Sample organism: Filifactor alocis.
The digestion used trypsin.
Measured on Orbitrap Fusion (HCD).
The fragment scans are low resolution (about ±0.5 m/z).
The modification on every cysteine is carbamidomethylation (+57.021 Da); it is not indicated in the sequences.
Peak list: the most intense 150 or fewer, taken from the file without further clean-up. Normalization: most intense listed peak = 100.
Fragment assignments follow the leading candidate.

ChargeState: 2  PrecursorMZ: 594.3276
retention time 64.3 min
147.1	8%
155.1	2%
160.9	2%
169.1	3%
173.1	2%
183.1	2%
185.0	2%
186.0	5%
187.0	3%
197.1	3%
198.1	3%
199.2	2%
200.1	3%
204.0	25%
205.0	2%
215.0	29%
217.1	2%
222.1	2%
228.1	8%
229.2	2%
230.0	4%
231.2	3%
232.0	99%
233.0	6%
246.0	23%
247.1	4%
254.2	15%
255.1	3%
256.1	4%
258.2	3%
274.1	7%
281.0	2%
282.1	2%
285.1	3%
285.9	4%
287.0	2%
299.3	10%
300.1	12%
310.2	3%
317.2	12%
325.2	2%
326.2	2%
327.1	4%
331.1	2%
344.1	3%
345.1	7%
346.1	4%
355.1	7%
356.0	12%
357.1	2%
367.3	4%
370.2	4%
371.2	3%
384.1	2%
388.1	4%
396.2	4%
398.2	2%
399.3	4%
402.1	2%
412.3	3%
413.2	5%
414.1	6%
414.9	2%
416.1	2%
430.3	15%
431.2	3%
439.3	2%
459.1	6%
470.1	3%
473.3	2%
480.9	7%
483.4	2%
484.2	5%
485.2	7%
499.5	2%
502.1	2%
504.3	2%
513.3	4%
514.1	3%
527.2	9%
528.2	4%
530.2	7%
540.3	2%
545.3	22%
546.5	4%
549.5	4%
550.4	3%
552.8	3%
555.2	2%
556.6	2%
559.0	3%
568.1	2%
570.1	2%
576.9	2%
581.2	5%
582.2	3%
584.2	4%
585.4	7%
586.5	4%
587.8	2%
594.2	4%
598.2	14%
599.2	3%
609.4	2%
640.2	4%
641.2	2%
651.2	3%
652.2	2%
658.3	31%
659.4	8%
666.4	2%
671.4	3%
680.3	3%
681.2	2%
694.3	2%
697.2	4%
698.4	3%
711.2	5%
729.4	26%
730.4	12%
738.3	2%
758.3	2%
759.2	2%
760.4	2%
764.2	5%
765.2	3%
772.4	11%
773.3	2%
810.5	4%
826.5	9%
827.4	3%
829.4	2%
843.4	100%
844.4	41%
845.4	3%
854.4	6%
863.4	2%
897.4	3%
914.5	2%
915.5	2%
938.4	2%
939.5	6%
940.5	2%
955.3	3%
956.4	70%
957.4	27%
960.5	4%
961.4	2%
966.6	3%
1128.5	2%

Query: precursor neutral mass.
Evaluating 2 × (m/z − 1.00728) gives 1186.641 Da.

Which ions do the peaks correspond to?
147.1	y1
204.0	a2
228.1	y2-H2O
232.0	b2
246.0	y2
300.1	y3-NH3
317.2	y3
327.1	b3-H2O
345.1	b3
430.3	y4
431.2	y4 13C
459.1	b4
527.2	y5-H2O
530.2	b5
545.3	y5
546.5	y5 13C
658.3	y6
659.4	y6 13C
729.4	y7
730.4	y7 13C
758.3	b7
843.4	y8
844.4	y8 13C
939.5	y9-NH3
940.5	y9-NH3 13C
956.4	y9
957.4	y9 13C

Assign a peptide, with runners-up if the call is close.
ACINAIDLAVK, almost certain, 99%

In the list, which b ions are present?
b2, b3, b4, b5 and b7.

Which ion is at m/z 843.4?
The peak at m/z 843.4 belongs to y8, i.e. the last 8 residues (NAIDLAVK), charge 1+.

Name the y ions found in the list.
y1, y2, y3, y4, y5, y6, y7, y8 and y9.